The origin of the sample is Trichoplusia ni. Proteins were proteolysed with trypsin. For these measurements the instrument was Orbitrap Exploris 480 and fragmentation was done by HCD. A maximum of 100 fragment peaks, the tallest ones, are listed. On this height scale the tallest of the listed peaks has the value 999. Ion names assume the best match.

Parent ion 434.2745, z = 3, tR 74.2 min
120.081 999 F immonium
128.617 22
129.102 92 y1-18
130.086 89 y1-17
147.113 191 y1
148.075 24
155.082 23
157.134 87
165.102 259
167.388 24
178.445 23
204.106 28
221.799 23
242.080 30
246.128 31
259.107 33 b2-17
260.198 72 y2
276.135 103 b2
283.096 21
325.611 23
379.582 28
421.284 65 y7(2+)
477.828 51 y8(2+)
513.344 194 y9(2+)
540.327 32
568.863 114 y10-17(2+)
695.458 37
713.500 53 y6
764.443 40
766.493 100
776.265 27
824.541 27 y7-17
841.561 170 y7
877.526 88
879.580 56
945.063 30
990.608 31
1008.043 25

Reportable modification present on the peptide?
No modification to report.

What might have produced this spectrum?
1. FQAIQARLLIK: 0.99

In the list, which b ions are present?
b2.